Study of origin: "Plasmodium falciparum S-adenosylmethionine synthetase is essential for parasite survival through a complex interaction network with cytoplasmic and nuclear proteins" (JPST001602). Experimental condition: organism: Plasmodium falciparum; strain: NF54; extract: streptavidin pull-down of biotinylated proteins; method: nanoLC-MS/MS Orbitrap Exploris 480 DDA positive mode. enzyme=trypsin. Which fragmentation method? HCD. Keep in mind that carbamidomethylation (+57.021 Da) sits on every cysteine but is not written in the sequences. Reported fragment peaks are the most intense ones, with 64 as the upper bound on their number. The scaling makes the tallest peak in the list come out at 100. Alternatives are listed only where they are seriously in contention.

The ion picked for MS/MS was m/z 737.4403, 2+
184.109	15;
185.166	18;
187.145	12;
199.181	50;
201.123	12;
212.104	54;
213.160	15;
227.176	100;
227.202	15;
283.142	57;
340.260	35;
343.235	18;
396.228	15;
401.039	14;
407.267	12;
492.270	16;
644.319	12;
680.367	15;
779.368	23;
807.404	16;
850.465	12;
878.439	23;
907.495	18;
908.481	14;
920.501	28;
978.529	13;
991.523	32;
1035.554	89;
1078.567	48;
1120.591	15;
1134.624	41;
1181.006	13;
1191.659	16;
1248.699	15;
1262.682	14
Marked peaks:
227.176  b2
1035.554  y11
199.181  a2
1134.624  y12
340.260  b3
907.495  y9
185.166  internal-LV-28
680.367  y6
213.160  internal-LV
978.529  y10
850.465  y8
407.267  y3
Matches:
1. ILLVGAGGIGSEFLK 0.99
Modified residues: none | Elemental formula: C69H116N16O19 | Precursor mass error: +3.9 ppm | Matched intensity: 46% | Cleavages seen: 8 of 14 | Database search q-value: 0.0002 | Observed mass: 1472.866 Da | Residues whose order the peaks leave open: G8-I9, G10-E12, F13-K15